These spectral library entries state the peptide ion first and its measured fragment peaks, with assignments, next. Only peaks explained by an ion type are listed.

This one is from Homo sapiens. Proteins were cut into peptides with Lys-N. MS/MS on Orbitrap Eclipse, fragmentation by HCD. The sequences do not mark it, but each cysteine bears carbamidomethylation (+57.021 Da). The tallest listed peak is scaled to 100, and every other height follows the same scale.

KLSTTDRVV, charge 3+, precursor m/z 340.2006
224.176	6	b2-H2O
225.160	14	b2-NH3
242.186	10	b2
373.257	22	y3
401.725	6	b7^2
412.258	14	b4-H2O
430.266	8	b4
488.281	100	y4
589.326	34	y5
How sure: 99%

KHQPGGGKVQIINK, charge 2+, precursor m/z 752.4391
129.102	15	y1-H2O
248.149	5	b2-H2O
261.155	16	y2
266.125	26	internal HQ
266.161	22	b2
374.241	10	y3
376.209	24	b3-H2O
377.193	18	b3-NH3
394.219	43	b3
565.823	5	b11^2
566.329	7	b11^2+i
611.354	18	y12-NH3^2
615.383	6	y5
622.362	4	b12^2
670.868	6	b13-NH3^2
679.387	4	b13^2
679.883	5	y13-NH3^2
688.390	19	y13^2
743.931	11	precursor-NH3^2
1013.610	7	y10
1093.641	8	y11-NH3
1110.660	100	y11
1130.641	5	b11
1221.699	20	y12-NH3
1243.735	11	b12
How sure: 99%

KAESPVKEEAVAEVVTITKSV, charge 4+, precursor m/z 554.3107
333.212	35	y3
416.220	19	b4
434.263	66	y4
535.278	32	b10^2
547.345	42	y5
584.815	60	b11^2
612.341	41	b6
620.335	47	b12^2
648.391	100	y6
675.851	23	b13-H2O^2
684.855	77	b13^2
747.463	18	y7
How sure: 99%